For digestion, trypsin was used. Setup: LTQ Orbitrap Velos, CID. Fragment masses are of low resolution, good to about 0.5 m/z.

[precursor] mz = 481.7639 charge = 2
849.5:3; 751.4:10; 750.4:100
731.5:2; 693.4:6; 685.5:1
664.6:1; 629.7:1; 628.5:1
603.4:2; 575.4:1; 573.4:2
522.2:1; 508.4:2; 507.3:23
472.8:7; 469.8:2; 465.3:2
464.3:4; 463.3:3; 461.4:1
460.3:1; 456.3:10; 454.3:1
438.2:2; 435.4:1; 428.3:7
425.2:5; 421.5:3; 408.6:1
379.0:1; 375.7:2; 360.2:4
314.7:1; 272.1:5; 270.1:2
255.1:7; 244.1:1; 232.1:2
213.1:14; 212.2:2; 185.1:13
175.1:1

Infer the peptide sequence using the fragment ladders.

For precursor m/z 481.7639 and charge 2+: neutral mass 961.513 Da.

y series, C-terminal residue first, counted from water plus a proton (19.018):
y 360.2: +341.2 = an unassigned stretch
y 507.3: +147.1 = F
y 693.4: +186.1 = W
y 750.4: +57.0 = G
y 849.5: +99.1 = V
Beyond the last y ion, up to the whole peptide (MH+): 113.0 = L/I

b series, N-terminal residue first, counted from a proton (1.007):
b2 213.1: +212.1 = a gap that may be D + P, or L/I + V (this step gives no order)
b3 270.1: +57.0 = G
b4 456.3: +186.2 = W
b5 603.4: +147.1 = F
Difference between MH+ less water and the last b ion: 341.1 = an unassigned stretch

Combined: LVGWF[341.2 Da]. These steps give only the mass of each gap. Each L may be isoleucine.

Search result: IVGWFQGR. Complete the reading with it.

QGR accounts for the 341.2 gap (calc. 341.181).
The peptide's calculated mass is 961.513 Da.

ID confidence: 99%
Ions assigned:
y3	360.2
y4	507.3
y5	693.4
y6	750.4
y7	849.5
y7^2	425.2
b2	213.1
b3	270.1
b4	456.3
b5	603.4
a2	185.1
a4	428.3
parent-18^2	472.8
y4 iso1	508.4
y6 iso1	751.4